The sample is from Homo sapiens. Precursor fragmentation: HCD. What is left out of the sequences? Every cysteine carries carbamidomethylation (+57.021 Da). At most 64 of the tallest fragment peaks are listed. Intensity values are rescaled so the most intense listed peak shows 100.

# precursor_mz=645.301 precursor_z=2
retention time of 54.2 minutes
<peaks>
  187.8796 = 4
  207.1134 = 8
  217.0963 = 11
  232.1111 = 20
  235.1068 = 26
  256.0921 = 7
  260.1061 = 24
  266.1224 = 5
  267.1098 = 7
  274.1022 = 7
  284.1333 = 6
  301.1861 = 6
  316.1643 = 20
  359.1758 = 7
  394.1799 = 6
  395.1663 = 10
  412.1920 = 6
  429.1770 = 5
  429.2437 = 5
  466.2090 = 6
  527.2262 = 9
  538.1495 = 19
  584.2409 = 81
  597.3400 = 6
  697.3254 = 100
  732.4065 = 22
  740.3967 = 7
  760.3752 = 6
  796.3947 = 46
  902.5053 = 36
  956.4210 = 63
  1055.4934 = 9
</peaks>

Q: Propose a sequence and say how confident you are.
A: FSVCVLGDQQH
Assignment confidence: very high

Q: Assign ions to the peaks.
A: 207.1134 a2; 217.0963 b2-H2O; 232.1111 int VC-CO; 235.1068 b2; 260.1061 int VC; 266.1224 y2-H2O; 267.1098 y2-NH3; 284.1333 y2; 316.1643 b3-H2O; 359.1758 int VCV; 394.1799 y3-H2O; 395.1663 y3-NH3; 412.1920 y3; 527.2262 y4; 584.2409 y5; 697.3254 y6; 796.3947 y7; 956.4210 y8; 1055.4934 y9

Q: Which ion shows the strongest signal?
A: The ion y6 gives the peak at m/z 697.3254; it corresponds to the last 6 residues (LGDQQH), charge 1+.

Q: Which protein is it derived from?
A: Large ribosomal subunit protein uL1 (RPL10A, P62906), residues 63 to 73.

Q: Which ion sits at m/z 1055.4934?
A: m/z 1055.4934, ion y9, the last 9 residues (VCVLGDQQH), charge 1+.

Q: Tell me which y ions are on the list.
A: y2, y3, y4, y5, y6, y7, y8 and y9.